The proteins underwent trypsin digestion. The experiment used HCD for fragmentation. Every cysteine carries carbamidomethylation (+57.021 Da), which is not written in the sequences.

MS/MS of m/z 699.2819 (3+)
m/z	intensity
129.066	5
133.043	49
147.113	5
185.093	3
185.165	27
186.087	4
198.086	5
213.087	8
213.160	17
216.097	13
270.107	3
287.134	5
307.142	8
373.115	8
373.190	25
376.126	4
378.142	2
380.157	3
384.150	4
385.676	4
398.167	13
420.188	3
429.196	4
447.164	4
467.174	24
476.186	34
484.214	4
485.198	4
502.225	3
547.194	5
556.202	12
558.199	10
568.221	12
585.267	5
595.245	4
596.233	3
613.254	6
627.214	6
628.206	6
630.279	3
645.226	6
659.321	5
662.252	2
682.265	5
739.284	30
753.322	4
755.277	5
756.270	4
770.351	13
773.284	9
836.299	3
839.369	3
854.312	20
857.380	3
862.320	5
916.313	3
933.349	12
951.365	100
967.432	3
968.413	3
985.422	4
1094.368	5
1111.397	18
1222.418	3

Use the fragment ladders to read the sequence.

The 3+ precursor at m/z 699.2819 corresponds to a neutral mass of 2094.824 Da.

y series (read from the C-terminus; start 19.018, water plus a proton):
y1 147.113: +128.095 = K
y2 307.142: +160.029 = C(+57.02)
y3 467.174: +160.032 = C(+57.02)
y4 568.221: +101.047 = T
y5 682.265: +114.044 = N
y6 739.284: +57.019 = G
y7 854.312: +115.028 = D
y8 951.365: +97.053 = P
y9 1111.397: +160.032 = C(+57.02)
Beyond the last y ion, up to the whole peptide (MH+): 984.43 = a stretch that the mass alone does not identify

b series (read from the N-terminus; start 1.007, a proton):
b2 213.160: +212.153 = a gap that may be L/I + V (this step gives no order)
b3 373.190: +160.030 = C(+57.02)
b5 585.267: +212.077 = a gap that may be D + P (this step gives no order)
b7 770.351: +185.084 = a gap that may be A + N, or G + Q (this step gives no order)
b8 857.380: +87.029 = S

Across the two ladders, b 857.380 to the complement of y 1111.397: 128.06 = Q

From these steps alone: [212.153 Da]C[212.077 Da][185.084 Da]SQCPDGNTCCK.

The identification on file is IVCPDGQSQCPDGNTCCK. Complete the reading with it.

212.153 Da is IV, whose residues add up to 212.152.
212.077 Da is PD, whose residues add up to 212.080.
185.084 Da is GQ, whose residues add up to 185.080.
Peptide mass: 2094.823 Da (calculated).

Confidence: 99%
Peaks accounted for:
- y1, 147.113
- y2, 307.142
- y3, 467.174
- y4, 568.221
- y5, 682.265
- y6, 739.284
- y7, 854.312
- y8, 951.365
- y8²⁺, 476.186
- y9, 1111.397
- y9²⁺, 556.202
- y15²⁺, 862.320
- b2, 213.160
- b3, 373.190
- b5, 585.267
- b7, 770.351
- b8, 857.380
- y7-H2O, 836.299
- y8-H2O, 933.349
- y9-NH3, 1094.368
- y9-H2O²⁺, 547.194
- y10-NH3, 1222.418
- b7-NH3, 753.322
- b8-H2O, 839.369
- b9-H2O, 967.432
- b9-NH3, 968.413
- a2, 185.165
- internal-PD-CO, 185.093
- internal-GQ, 186.087
- internal-QS-H2O, 198.086
- internal-PD, 213.087
- internal-QS, 216.097
- internal-PDG, 270.107
- internal-CPD, 373.115
- internal-SQC, 376.126
- internal-PDGN, 384.150
- internal-PDGQ, 398.167
- internal-PDGQS, 485.198
- internal-PDGQSQ, 613.254
- internal-PDGNTC, 645.226
- Imm-C(cam), 133.043